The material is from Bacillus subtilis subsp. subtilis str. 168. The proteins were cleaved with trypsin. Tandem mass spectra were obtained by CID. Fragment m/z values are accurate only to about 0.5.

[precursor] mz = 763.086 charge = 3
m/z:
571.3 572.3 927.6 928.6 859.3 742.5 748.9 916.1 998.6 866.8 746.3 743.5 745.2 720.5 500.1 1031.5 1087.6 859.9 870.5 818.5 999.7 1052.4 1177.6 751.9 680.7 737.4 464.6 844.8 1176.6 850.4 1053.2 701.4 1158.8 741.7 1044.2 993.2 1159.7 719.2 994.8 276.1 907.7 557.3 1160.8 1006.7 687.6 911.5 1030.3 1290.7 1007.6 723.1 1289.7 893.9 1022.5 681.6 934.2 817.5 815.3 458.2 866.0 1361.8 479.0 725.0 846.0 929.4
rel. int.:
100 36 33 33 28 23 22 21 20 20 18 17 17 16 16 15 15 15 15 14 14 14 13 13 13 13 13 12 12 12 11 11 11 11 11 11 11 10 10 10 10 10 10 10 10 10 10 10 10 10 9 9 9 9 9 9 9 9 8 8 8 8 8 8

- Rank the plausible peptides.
  AIDSAVEELTFIAGQK[+43.0058]PVVTR
Chance of being right: 0.90

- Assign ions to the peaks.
  276.1 is y2 | 458.2 is b5 | 500.1 is y9++ | 557.3 is b6 | 571.3 is y5 | 572.3 is y5 13C | 680.7 is y12++ | 737.4 is y13++ | 742.5 is y6 | 815.3 is b8 | 859.3 is b16++ | 866.0 is y15++ | 870.5 is y7 | 907.7 is b17++ | 927.6 is y8 | 994.8 is y18++ | 998.6 is y9 | 999.7 is y9 13C | 1006.7 is b19++ | 1052.4 is y19++ | 1176.6 is b11 | 1289.7 is b12 | 1290.7 is b12 13C